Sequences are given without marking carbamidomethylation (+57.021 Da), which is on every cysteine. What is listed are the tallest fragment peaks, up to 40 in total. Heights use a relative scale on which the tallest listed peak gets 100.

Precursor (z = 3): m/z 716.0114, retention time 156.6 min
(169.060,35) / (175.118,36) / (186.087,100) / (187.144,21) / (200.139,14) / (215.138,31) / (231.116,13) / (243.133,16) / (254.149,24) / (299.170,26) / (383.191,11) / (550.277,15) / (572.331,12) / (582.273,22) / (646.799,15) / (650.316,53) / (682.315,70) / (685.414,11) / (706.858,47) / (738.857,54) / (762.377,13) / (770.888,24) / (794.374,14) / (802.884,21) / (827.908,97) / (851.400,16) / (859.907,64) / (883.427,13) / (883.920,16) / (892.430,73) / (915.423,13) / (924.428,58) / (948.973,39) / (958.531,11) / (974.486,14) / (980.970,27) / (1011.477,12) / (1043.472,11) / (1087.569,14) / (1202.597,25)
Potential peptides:
1) ANLENQIAEAEERGEM[Oxidation]AVR (99%)
Modified residues: oxidation on M16
Calculated mass: 2145.0120 Da
Precursor mass error: +0.2 ppm
Intensity explained: 80%
Bond coverage: 9 of 18
Protein: Keratin, type II cytoskeletal 8 (krt8, Q6NWF6)
Precursor neutral mass: 2145.012 Da
Order taken from the database: A1-N2, A10-V18
Explained peaks:
175.118,y1
582.273,y10++
646.799,y11++
682.315,y12++
738.857,y13++
802.884,y14++
859.907,y15++
924.428,y16++
980.970,y17++
186.087,b2
299.170,b3
550.277,y10-CH4SO++
650.316,y12-CH4SO++
706.858,y13-CH4SO++
770.888,y14-CH4SO++
794.374,y14-NH3++
827.908,y15-CH4SO++
851.400,y15-NH3++
892.430,y16-CH4SO++
915.423,y16-H2O++
948.973,y17-CH4SO++
169.060,b2-NH3
215.138,internal LE-CO
243.133,internal LE
Further peaks fit a co-eluting peptide: TQDECILHFLR (2+, m/z 716.36): y4 572.331, y5 685.414, y7 958.531, y8 1087.569, y9 1202.597

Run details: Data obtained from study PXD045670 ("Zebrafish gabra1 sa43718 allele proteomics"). The specimen is from Danio rerio. The sample: material: whole brain homogenate. Enzyme: trypsin. Mass spectrometer used: Q Exactive.